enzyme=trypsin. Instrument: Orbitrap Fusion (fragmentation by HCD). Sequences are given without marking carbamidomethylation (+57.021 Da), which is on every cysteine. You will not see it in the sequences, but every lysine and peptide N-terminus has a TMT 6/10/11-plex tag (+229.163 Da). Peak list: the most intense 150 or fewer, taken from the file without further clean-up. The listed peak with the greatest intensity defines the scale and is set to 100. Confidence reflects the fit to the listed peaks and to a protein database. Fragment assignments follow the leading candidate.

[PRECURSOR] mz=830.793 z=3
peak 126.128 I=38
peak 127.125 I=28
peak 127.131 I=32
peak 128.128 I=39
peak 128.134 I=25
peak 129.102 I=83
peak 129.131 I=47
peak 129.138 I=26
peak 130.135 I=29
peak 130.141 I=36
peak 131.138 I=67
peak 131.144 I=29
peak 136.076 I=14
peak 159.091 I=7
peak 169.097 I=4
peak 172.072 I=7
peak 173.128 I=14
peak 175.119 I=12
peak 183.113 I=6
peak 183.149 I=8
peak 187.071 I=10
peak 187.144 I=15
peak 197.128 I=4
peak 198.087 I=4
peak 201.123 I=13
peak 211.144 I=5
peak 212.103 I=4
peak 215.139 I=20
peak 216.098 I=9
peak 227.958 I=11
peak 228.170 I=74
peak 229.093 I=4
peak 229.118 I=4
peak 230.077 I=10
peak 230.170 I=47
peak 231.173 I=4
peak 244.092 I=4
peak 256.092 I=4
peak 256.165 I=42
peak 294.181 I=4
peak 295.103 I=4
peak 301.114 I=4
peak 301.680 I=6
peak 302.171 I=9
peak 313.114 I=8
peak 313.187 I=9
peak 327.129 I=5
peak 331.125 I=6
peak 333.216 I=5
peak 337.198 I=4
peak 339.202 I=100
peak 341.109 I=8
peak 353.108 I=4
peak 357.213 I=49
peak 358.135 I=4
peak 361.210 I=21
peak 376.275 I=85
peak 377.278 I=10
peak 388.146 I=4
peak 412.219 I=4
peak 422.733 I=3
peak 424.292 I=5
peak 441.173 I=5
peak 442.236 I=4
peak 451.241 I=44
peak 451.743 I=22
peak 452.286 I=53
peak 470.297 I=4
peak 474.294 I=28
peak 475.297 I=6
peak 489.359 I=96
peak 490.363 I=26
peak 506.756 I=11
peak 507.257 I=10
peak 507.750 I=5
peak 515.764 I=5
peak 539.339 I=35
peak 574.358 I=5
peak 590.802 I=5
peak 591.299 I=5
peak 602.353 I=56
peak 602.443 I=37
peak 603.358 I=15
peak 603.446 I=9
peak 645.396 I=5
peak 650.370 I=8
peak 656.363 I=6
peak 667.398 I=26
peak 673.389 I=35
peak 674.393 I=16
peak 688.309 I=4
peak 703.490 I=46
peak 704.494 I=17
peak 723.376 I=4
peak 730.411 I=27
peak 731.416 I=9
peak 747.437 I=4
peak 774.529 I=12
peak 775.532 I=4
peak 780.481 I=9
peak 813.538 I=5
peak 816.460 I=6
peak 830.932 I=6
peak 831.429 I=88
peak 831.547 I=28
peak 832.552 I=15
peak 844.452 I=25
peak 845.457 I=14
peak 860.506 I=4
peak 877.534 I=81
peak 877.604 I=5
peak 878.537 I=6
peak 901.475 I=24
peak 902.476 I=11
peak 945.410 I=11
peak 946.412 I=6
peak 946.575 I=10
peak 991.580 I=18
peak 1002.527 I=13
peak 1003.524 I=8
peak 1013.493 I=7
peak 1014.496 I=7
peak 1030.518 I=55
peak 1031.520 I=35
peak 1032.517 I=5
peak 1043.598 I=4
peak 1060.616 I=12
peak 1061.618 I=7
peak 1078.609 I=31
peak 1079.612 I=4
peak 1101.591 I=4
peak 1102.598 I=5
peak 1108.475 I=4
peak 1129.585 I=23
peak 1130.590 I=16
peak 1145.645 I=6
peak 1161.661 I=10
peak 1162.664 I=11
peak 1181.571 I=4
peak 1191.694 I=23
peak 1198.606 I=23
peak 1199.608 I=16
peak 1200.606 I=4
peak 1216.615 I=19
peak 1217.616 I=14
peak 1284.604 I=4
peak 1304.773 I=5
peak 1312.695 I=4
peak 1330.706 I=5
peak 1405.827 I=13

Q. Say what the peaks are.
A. y1 at 376.275; y2 at 489.359; y3 at 602.443; y4 at 703.490; y5 at 774.529; y7 at 946.575; y8 at 1060.616; y9 at 1161.661; b1 at 361.210; b2 at 474.294; b3 at 602.353; b4 at 673.389; b5 at 730.411; b6 at 844.452; b7 at 901.475; b8 at 1030.518; b9 at 1129.585; b10 at 1216.615; y6-H2O at 813.538; y8-NH3 at 1043.598; b4-NH3 at 656.363; b8-NH3 at 1013.493; b10-H2O at 1198.606; a1 at 333.216; a3 at 574.358; a4 at 645.396; a6 at 816.460; a8 at 1002.527; a9 at 1101.591; internal GNG at 229.093; internal DGA at 244.092; internal NGE at 301.114; internal SIT at 302.171; internal TND-H2O at 313.114; internal IQA at 313.187; internal TND at 331.125; internal GNGE at 358.135; internal TNDG at 388.146; tag ion at 230.170; tag reporter at 126.128; tag reporter at 127.125; tag reporter at 127.131; tag reporter at 128.128; tag reporter at 128.134; tag reporter at 129.131; tag reporter at 129.138; tag reporter at 130.135; tag reporter at 130.141; tag reporter at 131.138; tag reporter at 131.144; tag ion+i at 231.173; y1+i at 377.278; b2+i at 475.297; y2+i at 490.363; b3+i at 603.358; y3+i at 603.446; b4+i at 674.393; y4+i at 704.494; b5+i at 731.416; y5+i at 775.532; b6+i at 845.457; b7+i at 902.476; a8+i at 1003.524; b8-NH3+i at 1014.496; b8+i at 1031.520; b8+2i at 1032.517; y8+i at 1061.618; a9+i at 1102.598; b9+i at 1130.590; y9+i at 1162.664; b10-H2O+i at 1199.608; b10-H2O+2i at 1200.606; b10+i at 1217.616

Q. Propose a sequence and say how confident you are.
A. MIQAGNGEVSITNDGATILK
Conf.: 0.99

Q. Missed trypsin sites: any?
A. No, none.

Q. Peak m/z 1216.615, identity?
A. The ion at m/z 1216.615 is b10, corresponding to the first 10 residues (MIQAGNGEVS), charge 1+.